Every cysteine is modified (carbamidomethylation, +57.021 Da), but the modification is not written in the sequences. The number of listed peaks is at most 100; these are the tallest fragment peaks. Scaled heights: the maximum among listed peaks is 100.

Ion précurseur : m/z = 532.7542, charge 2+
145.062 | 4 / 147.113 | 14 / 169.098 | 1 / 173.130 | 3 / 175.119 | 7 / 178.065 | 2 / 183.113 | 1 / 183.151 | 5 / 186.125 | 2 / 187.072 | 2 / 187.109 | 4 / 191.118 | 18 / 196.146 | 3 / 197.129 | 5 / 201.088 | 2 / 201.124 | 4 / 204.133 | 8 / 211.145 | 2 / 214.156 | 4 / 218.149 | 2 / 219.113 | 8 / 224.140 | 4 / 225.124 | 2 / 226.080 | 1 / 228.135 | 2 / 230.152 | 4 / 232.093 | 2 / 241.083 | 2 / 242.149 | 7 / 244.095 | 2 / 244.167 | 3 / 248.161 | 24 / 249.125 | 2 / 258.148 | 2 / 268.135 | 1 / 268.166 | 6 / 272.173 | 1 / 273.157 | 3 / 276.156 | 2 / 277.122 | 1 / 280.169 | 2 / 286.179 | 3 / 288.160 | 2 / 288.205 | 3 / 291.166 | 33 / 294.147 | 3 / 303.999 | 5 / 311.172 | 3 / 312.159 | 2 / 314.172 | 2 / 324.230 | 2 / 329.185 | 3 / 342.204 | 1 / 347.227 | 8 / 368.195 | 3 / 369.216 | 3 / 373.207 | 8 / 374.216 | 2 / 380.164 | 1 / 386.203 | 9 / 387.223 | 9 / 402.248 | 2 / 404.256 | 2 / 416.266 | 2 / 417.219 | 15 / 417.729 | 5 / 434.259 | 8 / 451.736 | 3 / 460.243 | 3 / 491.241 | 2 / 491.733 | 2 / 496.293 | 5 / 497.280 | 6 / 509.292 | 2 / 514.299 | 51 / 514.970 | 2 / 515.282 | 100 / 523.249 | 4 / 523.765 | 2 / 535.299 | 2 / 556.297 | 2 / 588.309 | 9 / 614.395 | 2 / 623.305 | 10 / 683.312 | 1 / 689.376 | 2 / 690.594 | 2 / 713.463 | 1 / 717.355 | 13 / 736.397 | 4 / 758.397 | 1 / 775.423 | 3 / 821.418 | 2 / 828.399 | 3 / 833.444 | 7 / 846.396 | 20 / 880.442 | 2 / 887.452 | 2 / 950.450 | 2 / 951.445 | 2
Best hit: AFEEGENIR
Confidence: 0.90
Elemental formula: C45H69N13O17
Theoretical neutral mass: 1063.4934 Da
Intensity explained: 14%
Protein: Eukaryotic translation initiation factor 4 gamma 3 (EIF4G3, A0A3Q1M1I5)
Taxon: Bos taurus
Precursor neutral mass: 1063.494 Da
Peak assignments:
mz,ion
175.119,y1
288.205,y2
402.248,y3
588.309,y5
717.355,y6
846.396,y7
219.113,b2
191.118,a2

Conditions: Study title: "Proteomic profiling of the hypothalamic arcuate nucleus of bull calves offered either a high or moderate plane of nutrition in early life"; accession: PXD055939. The material is from Bos taurus. Enzyme used for proteolysis: trypsin. For these measurements the instrument was Q Exactive HF and fragmentation was done by HCD.